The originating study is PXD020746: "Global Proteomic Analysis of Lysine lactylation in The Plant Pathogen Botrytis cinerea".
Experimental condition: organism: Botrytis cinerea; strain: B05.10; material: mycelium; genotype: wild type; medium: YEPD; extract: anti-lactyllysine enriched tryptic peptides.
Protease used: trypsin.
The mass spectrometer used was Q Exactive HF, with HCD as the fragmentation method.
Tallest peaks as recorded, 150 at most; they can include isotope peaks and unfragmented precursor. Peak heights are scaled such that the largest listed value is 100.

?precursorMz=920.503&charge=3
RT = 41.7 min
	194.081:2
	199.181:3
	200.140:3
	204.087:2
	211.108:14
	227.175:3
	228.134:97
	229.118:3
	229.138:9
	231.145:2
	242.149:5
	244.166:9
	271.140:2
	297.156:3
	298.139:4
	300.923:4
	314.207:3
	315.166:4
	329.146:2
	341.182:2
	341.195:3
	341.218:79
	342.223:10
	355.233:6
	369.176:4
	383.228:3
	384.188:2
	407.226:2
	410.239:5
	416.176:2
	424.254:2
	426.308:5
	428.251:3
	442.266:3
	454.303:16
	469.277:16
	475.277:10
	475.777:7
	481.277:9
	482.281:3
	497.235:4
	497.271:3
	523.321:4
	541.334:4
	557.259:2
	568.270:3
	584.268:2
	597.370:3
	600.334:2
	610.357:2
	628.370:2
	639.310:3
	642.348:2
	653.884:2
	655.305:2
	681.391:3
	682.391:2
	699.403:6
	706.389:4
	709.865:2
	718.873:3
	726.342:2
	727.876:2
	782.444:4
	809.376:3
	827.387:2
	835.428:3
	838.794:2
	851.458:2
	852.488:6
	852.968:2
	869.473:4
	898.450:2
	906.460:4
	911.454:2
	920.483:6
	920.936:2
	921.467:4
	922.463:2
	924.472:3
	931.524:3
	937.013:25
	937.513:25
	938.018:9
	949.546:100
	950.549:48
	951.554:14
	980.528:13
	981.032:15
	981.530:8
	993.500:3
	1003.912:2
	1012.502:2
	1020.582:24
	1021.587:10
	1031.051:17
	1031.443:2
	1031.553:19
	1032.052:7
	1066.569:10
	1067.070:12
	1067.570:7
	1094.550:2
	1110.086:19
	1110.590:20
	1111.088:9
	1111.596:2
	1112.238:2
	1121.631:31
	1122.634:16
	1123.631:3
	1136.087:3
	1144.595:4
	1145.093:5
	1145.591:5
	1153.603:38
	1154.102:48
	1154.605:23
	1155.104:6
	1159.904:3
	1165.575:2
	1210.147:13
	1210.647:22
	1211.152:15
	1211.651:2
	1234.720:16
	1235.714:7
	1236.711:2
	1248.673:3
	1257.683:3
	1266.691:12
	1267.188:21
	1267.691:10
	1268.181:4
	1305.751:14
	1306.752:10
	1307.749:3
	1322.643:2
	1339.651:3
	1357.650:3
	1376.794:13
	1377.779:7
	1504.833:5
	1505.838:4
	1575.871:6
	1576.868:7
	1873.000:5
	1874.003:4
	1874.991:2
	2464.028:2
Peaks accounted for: y2 +PK (244.166), y4 +PQ (469.277), y5 +K (597.370), y8 +PSA (852.488), y9 +P (949.546), y9^2 (475.277), y10 +A (1020.582), y11 +T (1121.631), y12 +L (1234.720), y13 +A (1305.751), y14 +A (1376.794), y16 +AQ (1575.871), y17^2 +E (852.968), y19^2 +PA (937.013), y20^2 +S (980.528), y21^2 +T (1031.051), y22^2 +A (1066.569), y23^2 +S (1110.086), y24^2 +S (1153.603), y25^2 +L (1210.147), y26^2 +L (1266.691), b2 +VQ (228.134), b3 +L (341.218), b4 +L (454.303), b5 +S (541.334), b6 +S (628.370), b7 +A (699.403), y24-H2O^2 (1144.595), y26-H2O^2 (1257.683), b2-NH3 (211.108), b5-H2O (523.321), b6-H2O (610.357), b7-H2O (681.391), b8-H2O (782.444), b9-H2O (869.473), a2 (200.140), a4 (426.308), internal LL-CO (199.181), internal LL (227.175), internal QL (242.149), internal AQA (271.140), internal PAE (298.139), internal LLS (314.207), internal EAQ (329.146), internal QLL (355.233), internal PAEA (369.176), internal LTAP (383.228), internal QLLS (442.266), internal PPSAK (481.277), internal PAEAQ (497.235), internal PAEAQA (568.270), b2+i (229.138), b3+i (342.223), y9^2+i (475.777), internal PPSAK+i (482.281), b7-H2O+i (682.391), y19^2+i (937.513), y19^2+2i (938.018), y9+i (950.549), y9+2i (951.554), y20^2+i (981.032), y20^2+2i (981.530), y10+i (1021.587), y21^2+i (1031.553), y21^2+2i (1032.052), y22^2+i (1067.070), y22^2+2i (1067.570), y23^2+i (1110.590), y23^2+2i (1111.088), y23^2+3i (1111.596), y11+i (1122.634), y11+2i (1123.631), y24-H2O^2+i (1145.093), y24-H2O^2+2i (1145.591), y24^2+i (1154.102), y24^2+2i (1154.605), y24^2+3i (1155.104), y25^2+i (1210.647), y25^2+2i (1211.152), y25^2+3i (1211.651), y12+i (1235.714), y12+2i (1236.711), y26^2+i (1267.188), y26^2+2i (1267.691), y13+i (1306.752), y13+2i (1307.749), y16+i (1576.868)
Assignment: VQLLSSATSPAEAQAALTAPPSAKPQPK, confident
Modified residues: none | Chemical formula: C121H203N33O40 | Explained intensity: 86% | Order not shown by the fragments: V1-Q2, P10-A11, A13-Q14, P21-A23, P25-Q26, P27-K28